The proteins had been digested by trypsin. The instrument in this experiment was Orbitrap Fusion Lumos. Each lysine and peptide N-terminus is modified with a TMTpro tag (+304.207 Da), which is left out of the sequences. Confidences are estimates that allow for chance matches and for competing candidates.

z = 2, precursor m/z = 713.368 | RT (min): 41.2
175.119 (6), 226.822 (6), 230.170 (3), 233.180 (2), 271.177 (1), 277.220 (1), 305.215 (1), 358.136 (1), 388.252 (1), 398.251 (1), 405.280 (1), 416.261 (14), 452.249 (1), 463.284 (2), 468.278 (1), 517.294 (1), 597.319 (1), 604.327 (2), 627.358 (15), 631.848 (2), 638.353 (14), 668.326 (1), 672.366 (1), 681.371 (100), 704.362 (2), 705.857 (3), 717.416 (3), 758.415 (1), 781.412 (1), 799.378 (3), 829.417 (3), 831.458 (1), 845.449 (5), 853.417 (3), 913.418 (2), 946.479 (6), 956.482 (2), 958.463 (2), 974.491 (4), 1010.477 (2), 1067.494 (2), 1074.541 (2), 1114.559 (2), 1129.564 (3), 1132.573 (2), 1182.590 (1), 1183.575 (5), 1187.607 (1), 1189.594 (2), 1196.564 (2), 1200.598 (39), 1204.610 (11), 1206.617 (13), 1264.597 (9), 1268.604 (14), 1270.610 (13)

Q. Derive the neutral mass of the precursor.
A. The value is 1424.721 Da, the product of (m/z − 1.00728) and 2.

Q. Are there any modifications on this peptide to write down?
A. No, nothing to report.

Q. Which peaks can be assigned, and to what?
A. 175.119: y1 +R, 416.261: y4 +GIA, 627.358: y7 +GGP, 829.417: y9 +SD, 958.463: y10 +E, 468.278: b1 +Y, 597.319: b2 +E, 799.378: b4 +SD, 913.418: b6 +GG, 1010.477: b7 +P, 1067.494: b8 +G, 398.251: y4-18, 704.362: prec-18^2, 305.215: cleaved tag

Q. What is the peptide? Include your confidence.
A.
  YESDGGPGIAR: 95%
Another precursor seems to contribute: M(+15.99)ESINDQIR, 2+, precursor 713.37. Ions: 668.326: b3, 758.415: y6, 781.412: b4, 845.449: y7, 974.491: y8